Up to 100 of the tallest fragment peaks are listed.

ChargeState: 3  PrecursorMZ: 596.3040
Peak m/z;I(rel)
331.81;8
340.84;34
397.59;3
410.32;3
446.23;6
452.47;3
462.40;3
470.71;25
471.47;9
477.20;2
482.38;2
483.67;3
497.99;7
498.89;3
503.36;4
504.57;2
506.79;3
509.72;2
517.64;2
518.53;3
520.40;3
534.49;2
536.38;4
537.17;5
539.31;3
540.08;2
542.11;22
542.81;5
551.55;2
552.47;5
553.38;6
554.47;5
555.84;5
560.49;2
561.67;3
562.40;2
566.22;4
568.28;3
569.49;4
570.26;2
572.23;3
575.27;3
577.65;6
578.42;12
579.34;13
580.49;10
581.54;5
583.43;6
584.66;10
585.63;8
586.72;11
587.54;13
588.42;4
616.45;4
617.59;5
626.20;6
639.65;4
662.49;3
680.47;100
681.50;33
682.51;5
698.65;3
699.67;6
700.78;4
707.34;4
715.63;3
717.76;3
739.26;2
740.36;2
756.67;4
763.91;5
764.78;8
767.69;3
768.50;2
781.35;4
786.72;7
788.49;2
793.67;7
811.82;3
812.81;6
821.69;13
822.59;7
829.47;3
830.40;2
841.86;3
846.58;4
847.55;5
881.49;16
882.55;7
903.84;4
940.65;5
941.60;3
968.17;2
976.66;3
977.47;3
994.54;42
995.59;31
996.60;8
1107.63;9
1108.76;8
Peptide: YPEFTDGALIPLGEHK
Est. probability: 0.99
Intensity explained: 42%
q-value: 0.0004
Protein match: Alpha-glucosidase (SAMN02745229_02844, A0A1M5ZZ77)
Order taken from the database: P2-A8, L12-K16
Peak annotations: y6^2+ = 340.84 | y15^3+ = 542.11 | y5 = 583.43 | y6-H2O = 662.49 | y6 = 680.47 | y6 iso1 = 681.50 | b8 = 881.49 | b8 iso1 = 882.55 | b9 = 994.54 | b9 iso1 = 995.59 | b10 = 1107.63 | b10 iso1 = 1108.76

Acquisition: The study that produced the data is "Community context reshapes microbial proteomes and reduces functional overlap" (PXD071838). Cleaved with trypsin. Fragmentation was done with CID. Low-resolution MS/MS; allow 0.5 m/z on fragment masses.